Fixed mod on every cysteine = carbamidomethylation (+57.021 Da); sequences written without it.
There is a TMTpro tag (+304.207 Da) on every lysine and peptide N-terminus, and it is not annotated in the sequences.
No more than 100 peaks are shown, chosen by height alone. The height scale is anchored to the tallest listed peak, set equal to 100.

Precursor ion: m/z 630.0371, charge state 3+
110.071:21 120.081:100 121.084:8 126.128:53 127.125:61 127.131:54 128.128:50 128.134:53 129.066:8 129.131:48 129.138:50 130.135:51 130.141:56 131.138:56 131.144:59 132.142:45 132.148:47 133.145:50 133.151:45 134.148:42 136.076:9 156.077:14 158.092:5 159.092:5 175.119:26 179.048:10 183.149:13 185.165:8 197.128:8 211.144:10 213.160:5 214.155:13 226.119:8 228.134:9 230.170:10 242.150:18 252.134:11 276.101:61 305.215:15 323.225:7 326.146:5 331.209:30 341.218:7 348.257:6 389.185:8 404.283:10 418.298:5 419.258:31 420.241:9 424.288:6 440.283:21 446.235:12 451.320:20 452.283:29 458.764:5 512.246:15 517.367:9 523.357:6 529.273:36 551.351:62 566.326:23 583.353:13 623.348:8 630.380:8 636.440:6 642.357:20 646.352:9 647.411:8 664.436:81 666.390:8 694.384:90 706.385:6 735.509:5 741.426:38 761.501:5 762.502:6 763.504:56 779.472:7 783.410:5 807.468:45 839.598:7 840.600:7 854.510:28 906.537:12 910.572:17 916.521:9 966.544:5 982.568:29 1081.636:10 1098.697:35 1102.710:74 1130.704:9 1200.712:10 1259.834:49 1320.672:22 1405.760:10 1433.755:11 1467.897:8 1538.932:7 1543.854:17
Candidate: NFQIVQLVIPQER (99%)
Elemental formula: C80[13C]7H143N21[15N]2O23; Calculated mass: 1887.0903 Da; Error: -0.4 ppm; Explained intensity: 58%; Bonds covered: 10 of 12; Precursor neutral mass: 1887.089 Da; Order not shown by the fragments: P10-E12
Peak annotations: y1+ +R 175.119 | y4+ +PQE 529.273 | y5+ +I 642.357 | y6+ +V 741.426 | y7+ +L 854.510 | y8+ +Q 982.568 | y9+ +V 1081.636 | b1+ +N 419.258 | b2+ +F 566.326 | b3+ +Q 694.384 | b4+ +I 807.468 | b5+ +V 906.537 | y1-NH3+ 158.092 | y4-NH3+ 512.246 | a3+ 666.390 | a4+ 779.472 | internal QIV 341.218 | F immonium 120.081 | cleaved tag 305.215 | tag reporter 126.128 | tag reporter 127.125 | tag reporter 127.131 | tag reporter 128.128 | tag reporter 128.134 | tag reporter 129.131 | tag reporter 129.138 | tag reporter 130.135 | tag reporter 130.141 | tag reporter 131.138 | tag reporter 131.144 | tag reporter 132.142 | tag reporter 132.148 | tag reporter 133.145 | tag reporter 133.151 | tag reporter 134.148 | F immonium isotope 121.084

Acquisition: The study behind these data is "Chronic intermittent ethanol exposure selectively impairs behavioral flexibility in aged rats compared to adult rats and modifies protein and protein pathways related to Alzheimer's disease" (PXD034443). Sample species: Rattus norvegicus. Sample details: material: hippocampus; time: young adult (8 weeks old at start); tmt mix: ethanol gavage and water gavage rats; fraction: 16. Proteins were proteolysed with trypsin. Measurements were performed with Q Exactive HF as the instrument.